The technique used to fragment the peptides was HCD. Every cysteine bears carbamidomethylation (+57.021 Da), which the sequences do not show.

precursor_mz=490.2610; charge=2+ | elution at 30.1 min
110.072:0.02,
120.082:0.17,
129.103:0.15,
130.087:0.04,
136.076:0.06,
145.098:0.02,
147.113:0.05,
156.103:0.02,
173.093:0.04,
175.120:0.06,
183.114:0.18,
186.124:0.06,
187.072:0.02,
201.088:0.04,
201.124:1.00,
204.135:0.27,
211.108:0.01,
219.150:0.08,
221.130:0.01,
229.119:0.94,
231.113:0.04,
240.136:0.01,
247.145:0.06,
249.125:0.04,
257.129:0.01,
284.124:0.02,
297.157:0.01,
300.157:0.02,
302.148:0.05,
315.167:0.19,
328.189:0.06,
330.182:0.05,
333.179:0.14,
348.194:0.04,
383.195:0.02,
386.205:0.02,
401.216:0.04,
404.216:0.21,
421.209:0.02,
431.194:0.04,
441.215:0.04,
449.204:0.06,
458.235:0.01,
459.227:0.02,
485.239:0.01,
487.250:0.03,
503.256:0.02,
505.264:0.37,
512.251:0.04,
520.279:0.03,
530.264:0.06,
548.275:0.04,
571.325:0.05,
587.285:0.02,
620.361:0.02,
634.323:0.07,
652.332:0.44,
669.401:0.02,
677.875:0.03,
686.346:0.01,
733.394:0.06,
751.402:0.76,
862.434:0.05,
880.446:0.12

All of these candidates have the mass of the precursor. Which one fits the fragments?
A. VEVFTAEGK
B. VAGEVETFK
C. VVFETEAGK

Which one? A, VEVFTAEGK. Matched b and y ions: 10 for A, 3 for B and 5 for C.

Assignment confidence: 99%
Assignments: 147.113 = y1; 204.135 = y2; 333.179 = y3; 404.216 = y4; 505.264 = y5; 652.332 = y6; 751.402 = y7; 880.446 = y8; 229.119 = b2; 328.189 = b3; 129.103 = y1-H2O; 130.087 = y1-NH3; 186.124 = y2-H2O; 315.167 = y3-H2O; 386.205 = y4-H2O; 487.250 = y5-H2O; 634.323 = y6-H2O; 733.394 = y7-H2O; 862.434 = y8-H2O; 211.108 = b2-H2O; 201.124 = a2; 145.098 = int TA-CO; 173.093 = int TA; 187.072 = int EG; 201.088 = int AE; 219.150 = int VF-CO; 221.130 = int FT-CO; 231.113 = int FT-H2O; 247.145 = int VF; 249.125 = int FT; 330.182 = int VFT-H2O; 348.194 = int VFT; 449.204 = int FTAE; 120.082 = immonium F